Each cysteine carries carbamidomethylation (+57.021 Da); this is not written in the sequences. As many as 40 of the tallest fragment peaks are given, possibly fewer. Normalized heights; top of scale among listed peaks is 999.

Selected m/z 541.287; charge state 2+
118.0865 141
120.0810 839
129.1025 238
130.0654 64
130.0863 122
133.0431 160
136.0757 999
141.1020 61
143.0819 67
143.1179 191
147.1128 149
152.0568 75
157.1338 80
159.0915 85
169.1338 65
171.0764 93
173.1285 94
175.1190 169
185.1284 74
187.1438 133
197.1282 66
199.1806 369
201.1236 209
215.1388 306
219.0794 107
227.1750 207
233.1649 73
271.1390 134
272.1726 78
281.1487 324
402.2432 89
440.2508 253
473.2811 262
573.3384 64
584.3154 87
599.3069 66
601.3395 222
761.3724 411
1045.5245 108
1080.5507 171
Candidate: AAQLGFGGVYV
Reliability: weak
Neutral mass: 1080.559 Da
Ions assigned:
y1	118.09
immonium F	120.08
immonium Y	136.08
b2	143.08
b3	271.14
y2	281.15

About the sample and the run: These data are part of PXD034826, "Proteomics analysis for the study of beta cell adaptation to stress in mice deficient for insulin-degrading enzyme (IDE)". The sample was obtained from Mus musculus. Experimental condition: strain: NOD; material: pancreatic islets. Protease used: trypsin. MS instrument: timsTOF. These are deconvoluted peaks, so an ion of higher charge, the precursor included, can appear at its 1+ m/z.